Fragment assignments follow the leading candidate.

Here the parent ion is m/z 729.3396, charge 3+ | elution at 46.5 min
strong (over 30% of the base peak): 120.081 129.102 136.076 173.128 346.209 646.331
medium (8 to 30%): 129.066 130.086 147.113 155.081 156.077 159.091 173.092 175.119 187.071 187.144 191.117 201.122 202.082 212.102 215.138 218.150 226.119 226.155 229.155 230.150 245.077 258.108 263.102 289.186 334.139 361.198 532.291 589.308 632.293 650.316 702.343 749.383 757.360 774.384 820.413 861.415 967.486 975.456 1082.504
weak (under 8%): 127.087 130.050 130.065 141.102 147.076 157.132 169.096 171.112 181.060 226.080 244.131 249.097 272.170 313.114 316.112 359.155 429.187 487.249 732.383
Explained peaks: imm(F) = 120.081, b_2 = 129.066, y_1-H2O = 129.102, y_1-NH3 = 130.086, imm(Y) = 136.076, y_1 = 147.113, imm(W) = 159.091, VA internal = 171.112, GE internal = 187.071, y_2-NH3 = 201.122, NS internal = 202.082, y_2 = 218.150, TK internal = 230.150, b_5(2+) = 244.131, DE internal = 245.077, b_3 = 258.108, FD internal = 263.102, y_3 = 289.186, AFD internal = 334.139, y_4 = 346.209, b_4 = 359.155, QGGW internal = 429.187, b_5 = 487.249, y_5 = 532.291, y_6 = 589.308, b_6-H2O = 632.293, y_7 = 646.331, b_6 = 650.316, b_7 = 749.383, y_8-NH3 = 757.360, y_8 = 774.384, b_8 = 820.413, y_9 = 861.415, b_9 = 967.486, y_10 = 975.456, b_10 = 1082.504
Top candidate: AGETKYVAFDENSQGGWGAAK
Estimated confidence: 99%
Not ruled out: none close
Modified residues: none | Monoisotopic mass: 2185.0076 Da | Mass error: -4.9 ppm | Share of listed intensity explained: 71% | Neutral mass: 2184.997 Da

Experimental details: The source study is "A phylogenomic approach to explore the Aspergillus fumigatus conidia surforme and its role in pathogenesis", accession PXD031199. Conditions of this sample: material: conidial surface peptides (trypsin shaving); medium: potato dextrose agar. The digestion used trypsin. Instrument: Q Exactive HF.